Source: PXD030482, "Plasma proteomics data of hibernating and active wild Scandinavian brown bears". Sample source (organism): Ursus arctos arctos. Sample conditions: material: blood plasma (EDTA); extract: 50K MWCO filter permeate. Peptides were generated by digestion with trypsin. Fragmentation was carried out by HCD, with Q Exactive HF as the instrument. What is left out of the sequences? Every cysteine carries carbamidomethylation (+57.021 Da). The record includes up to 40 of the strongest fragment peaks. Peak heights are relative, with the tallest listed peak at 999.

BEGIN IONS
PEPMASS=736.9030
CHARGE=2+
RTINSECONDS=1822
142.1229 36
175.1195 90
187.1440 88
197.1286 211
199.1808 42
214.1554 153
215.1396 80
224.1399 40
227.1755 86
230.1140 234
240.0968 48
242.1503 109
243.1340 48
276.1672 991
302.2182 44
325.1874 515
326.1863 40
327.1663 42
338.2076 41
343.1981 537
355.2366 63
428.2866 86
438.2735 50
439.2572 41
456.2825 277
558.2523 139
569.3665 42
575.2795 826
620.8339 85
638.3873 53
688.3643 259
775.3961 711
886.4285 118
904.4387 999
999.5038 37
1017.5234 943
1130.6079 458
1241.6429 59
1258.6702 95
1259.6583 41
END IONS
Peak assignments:
y1 +R: 175.1195
y2 +T: 276.1672
y5 +PSD: 575.2795
y6 +L: 688.3643
y7 +S: 775.3961
y8 +E: 904.4387
y9 +L: 1017.5234
y10 +L: 1130.6079
y11 +Q: 1258.6702
b2 +IT: 215.1396
b3 +Q: 343.1981
b4 +L: 456.2825
b5 +L: 569.3665
y5-NH3: 558.2523
y8-H2O: 886.4285
y9-H2O: 999.5038
y11-NH3: 1241.6429
y11-H2O++: 620.8339
b2-H2O: 197.1286
b3-H2O: 325.1874
b4-H2O: 438.2735
b4-NH3: 439.2572
a2: 187.1440
a4: 428.2866
int. LL-CO: 199.1808
int. QL-CO: 214.1554
int. LL: 227.1755
int. TQ: 230.1140
int. QL: 242.1503
int. LE: 243.1340
int. QLL: 355.2366
Top hit: ITQLLESLPSDTR
Confidence: almost certain, 99%
PTMs: none | Elemental formula: C63H109N17O23 | Bonds covered: 9 of 12 | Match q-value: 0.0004 | Order taken from the database: I1-T2, P9-D11